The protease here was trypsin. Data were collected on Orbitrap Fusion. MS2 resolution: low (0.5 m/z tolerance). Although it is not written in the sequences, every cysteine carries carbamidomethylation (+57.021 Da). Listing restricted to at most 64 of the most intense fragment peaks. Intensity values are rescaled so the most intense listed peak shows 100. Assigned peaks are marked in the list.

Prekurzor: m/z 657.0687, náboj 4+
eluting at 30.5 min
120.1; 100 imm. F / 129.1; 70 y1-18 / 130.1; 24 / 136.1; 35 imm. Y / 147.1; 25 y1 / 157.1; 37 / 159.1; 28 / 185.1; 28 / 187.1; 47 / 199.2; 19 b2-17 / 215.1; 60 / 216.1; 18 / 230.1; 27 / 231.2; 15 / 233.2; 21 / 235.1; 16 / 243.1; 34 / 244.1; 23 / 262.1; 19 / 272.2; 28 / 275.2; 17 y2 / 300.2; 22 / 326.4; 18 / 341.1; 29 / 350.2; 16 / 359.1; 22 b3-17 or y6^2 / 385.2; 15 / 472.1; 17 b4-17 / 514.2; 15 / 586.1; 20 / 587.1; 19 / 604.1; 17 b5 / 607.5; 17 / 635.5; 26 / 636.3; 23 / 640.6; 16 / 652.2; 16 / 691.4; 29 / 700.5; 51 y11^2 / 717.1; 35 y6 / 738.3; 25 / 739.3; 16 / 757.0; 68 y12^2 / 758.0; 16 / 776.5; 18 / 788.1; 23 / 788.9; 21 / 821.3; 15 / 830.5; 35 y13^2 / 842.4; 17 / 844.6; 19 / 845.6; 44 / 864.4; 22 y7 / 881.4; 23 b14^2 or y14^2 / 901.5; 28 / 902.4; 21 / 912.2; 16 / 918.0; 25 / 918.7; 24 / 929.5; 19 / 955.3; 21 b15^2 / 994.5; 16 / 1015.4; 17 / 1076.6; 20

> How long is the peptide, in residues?
Peptide length = 21 residues.

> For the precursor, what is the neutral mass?
2624.246 Da. Working: subtract the proton mass 1.00728 from the m/z, then multiply by 4.

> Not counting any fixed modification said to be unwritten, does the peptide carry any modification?
None.

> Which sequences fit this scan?
  QSCIDFNTFLEYDKFAEELKK, probability 99%